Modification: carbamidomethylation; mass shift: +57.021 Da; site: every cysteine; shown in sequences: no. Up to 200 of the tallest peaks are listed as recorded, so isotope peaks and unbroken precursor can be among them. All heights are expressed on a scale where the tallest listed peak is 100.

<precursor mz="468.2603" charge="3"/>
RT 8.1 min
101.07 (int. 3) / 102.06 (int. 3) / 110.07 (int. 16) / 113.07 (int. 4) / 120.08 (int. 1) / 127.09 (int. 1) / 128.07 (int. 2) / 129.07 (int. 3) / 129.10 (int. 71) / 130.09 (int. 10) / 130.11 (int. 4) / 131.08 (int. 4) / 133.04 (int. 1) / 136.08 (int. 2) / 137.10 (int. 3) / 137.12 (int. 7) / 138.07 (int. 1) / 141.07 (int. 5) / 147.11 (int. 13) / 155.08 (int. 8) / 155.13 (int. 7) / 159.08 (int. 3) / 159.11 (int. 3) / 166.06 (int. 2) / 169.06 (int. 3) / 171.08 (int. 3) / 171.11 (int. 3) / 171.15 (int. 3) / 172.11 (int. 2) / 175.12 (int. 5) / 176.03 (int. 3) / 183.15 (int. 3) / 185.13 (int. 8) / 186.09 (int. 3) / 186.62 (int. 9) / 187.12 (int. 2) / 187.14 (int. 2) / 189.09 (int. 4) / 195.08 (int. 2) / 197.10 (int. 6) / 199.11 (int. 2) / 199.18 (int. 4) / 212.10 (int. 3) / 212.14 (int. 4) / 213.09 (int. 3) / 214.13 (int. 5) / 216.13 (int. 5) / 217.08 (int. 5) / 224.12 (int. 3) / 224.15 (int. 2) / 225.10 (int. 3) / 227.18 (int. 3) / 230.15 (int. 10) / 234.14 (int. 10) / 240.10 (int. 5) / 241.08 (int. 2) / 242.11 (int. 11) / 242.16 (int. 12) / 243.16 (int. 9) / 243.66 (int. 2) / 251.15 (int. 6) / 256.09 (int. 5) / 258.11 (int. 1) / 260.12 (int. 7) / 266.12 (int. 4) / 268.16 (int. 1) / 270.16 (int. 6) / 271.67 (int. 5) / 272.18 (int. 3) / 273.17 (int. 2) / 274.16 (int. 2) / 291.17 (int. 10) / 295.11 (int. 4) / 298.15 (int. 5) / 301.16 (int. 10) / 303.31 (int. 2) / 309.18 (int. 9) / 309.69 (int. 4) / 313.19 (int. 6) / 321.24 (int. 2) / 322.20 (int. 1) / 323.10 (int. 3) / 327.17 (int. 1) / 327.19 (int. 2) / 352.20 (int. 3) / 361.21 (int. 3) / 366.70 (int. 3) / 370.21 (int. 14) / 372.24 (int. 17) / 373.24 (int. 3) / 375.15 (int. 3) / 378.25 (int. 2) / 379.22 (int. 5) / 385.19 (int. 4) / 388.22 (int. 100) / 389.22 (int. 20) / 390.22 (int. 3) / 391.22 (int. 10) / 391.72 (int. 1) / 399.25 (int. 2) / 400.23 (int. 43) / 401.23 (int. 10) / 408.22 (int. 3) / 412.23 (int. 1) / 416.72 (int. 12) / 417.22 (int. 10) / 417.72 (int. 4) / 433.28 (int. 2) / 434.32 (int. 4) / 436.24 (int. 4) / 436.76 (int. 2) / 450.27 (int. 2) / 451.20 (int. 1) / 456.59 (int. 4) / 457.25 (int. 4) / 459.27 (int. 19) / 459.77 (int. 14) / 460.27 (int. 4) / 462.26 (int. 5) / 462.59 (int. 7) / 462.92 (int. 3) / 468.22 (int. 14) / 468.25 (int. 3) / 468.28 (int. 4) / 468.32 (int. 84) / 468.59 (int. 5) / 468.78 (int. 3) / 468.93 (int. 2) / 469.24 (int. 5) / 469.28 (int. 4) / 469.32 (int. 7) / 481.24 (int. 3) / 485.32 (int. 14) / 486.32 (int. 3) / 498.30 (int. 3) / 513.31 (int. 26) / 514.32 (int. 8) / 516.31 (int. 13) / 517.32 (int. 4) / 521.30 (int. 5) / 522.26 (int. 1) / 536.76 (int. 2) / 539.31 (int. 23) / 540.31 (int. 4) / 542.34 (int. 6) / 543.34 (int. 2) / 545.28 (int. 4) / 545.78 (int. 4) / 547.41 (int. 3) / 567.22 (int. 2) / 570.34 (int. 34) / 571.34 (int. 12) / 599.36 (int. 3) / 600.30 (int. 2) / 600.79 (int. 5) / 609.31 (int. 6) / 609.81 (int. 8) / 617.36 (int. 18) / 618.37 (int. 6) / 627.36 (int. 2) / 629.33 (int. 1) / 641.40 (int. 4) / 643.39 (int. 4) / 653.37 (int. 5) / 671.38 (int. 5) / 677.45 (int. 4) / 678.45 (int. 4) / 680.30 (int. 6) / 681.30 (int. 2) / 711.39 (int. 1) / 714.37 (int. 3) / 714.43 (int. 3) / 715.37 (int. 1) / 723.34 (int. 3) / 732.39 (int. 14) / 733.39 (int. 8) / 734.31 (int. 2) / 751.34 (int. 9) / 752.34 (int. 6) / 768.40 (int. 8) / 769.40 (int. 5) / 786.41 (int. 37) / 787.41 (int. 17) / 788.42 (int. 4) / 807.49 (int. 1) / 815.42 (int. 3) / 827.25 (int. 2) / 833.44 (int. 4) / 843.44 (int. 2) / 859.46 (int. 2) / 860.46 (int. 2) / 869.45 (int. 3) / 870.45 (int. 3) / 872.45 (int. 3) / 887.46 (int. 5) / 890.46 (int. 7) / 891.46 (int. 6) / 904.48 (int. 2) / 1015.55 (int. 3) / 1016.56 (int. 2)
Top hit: GRSVLGTDTKPGSK [near certain, 99%]
PTMs: none
Formula: C58H103N19O21
Theoretical neutral mass: 1401.7576 Da
Explained intensity: 56%
Backbone bonds with an ion: 12 of 13
Taxon: Homo sapiens
Assigned peaks: 127.09: int PG-28; 129.10: y1-18; 130.09: y1-17; 130.11: y1-18 iso1; 131.08: int GT-28; 141.07: int GT-18; 147.11: y1; 155.08: int PG; 159.08: int GT; 171.11: int LG; 189.09: int TD-28; 197.10: b2-17; 212.14: int TK-18; 214.13: b2; 216.13: y2-18; 217.08: int TD; 230.15: int TK; 234.14: y2; 242.11: int PGS; 273.17: a3; 291.17: y3; 301.16: b3; 309.18: y6^2; 309.69: y6^2 iso1; 327.19: b7-18^2; 366.70: y7^2; 370.21: y4-18; 372.24: a4; 373.24: a4 iso1; 375.15: int GTDT; 388.22: y4; 389.22: y4 iso1; 390.22: y4 iso2; 400.23: b4; 401.23: b4 iso1; 408.22: y8-18^2; 462.26: parent-18^3; 462.59: parent-18^3 iso1; 462.92: parent-18^3 iso2; 485.32: a5; 486.32: a5 iso1; 498.30: y5-18; 513.31: b5; 514.32: b5 iso1; 516.31: y5; 517.32: y5 iso1; 542.34: a6; 543.34: a6 iso1; 570.34: b6; 571.34: b6 iso1; 599.36: y6-18; 617.36: y6; 618.37: y6 iso1; 643.39: a7; 653.37: b7-18; 671.38: b7; 714.37: y7-18; 732.39: y7; 733.39: y7 iso1; 768.40: b8-18; 769.40: b8-18 iso1; 786.41: b8; 787.41: b8 iso1; 788.42: b8 iso2; 815.42: y8-18; 833.44: y8; 859.46: a9; 860.46: a9 iso1; 869.45: b9-18; 870.45: b9-18 iso1; 872.45: y9-18; 887.46: b9; 890.46: y9; 891.46: y9 iso1; 1015.55: b10; 1016.56: b10 iso1

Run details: The origin of the sample is Homo sapiens. Conditions of this sample: strain: HEK293; material: cells; extract: total proteome; method: SILAC labelling; fraction: 10. Digestion: trypsin. Ion dissociation was performed by HCD.